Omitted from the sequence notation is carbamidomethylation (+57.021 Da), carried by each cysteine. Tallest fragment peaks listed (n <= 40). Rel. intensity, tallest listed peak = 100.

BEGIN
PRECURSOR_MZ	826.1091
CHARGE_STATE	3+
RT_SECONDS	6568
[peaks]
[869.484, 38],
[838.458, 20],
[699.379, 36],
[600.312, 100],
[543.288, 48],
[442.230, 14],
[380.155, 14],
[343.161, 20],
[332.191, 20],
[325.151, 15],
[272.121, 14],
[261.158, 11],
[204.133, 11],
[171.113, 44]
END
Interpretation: VAVDGVTLTVPTGSFYGLVGPNGAGK - 90%
Modified residues: none | Calculated monoisotopic mass: 2475.3009 Da | Error: +1.8 ppm | Bonds covered: 8 of 25
Peak annotations:
ion	m/z
y2	204.133
y4	332.191
y6	543.288
y7	600.312
y8	699.379
y10	869.484
b2	171.113
b5	442.230
int(VDG)	272.121
int(AVDG)	343.161

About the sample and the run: Sample species: Microbacterium sp. LEw-1055. Protease: trypsin. These spectra were measured on Q Exactive HF.